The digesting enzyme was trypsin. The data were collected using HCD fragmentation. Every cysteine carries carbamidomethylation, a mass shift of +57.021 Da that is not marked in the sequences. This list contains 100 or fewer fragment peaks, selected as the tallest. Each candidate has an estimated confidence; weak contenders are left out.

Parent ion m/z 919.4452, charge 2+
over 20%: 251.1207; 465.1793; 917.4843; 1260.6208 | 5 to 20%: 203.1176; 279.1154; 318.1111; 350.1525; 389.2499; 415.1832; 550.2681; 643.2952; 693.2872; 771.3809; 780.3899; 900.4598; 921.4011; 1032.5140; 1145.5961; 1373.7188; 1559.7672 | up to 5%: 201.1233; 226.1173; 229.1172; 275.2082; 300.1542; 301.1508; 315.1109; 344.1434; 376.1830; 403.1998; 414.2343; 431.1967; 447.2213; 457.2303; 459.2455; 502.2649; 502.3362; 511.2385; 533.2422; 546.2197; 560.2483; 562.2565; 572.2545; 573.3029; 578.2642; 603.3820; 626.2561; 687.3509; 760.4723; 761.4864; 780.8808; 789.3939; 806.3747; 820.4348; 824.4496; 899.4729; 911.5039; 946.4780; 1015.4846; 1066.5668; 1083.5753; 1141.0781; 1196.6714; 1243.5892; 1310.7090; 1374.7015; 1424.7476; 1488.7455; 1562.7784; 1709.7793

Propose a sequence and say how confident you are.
{"FMADIDLDPGCTLNKK": "confident"}

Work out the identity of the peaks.
917.4843 y8, 465.1793 b4, 1260.6208 y11, 251.1207 a2, 1032.5140 y9, 279.1154 b2, 771.3809 y14-18^2, 1559.7672 y14, 1145.5961 y10, 318.1111 int MAD, 900.4598 y8-17, 1373.7188 y12, 693.2872 b6, 415.1832 int ADID, 550.2681 a5, 921.4011 b8, 780.3899 y14^2, 389.2499 y3, 350.1525 b3, 578.2642 b5, 899.4729 y8-18, 344.1434 int DID, 1488.7455 y13, 820.4348 y7, 229.1172 int DI, 1243.5892 y11-17, 687.3509 y12^2, 502.3362 y4, 603.3820 y5, 806.3747 b7, 431.1967 int MADI, 457.2303 int DIDL, 275.2082 y2, 459.2455 y8^2, 201.1233 int DI-28, 300.1542 int ADI, 560.2483 b5-18, 1015.4846 y9-17, 573.3029 y10^2, 315.1109 int PGC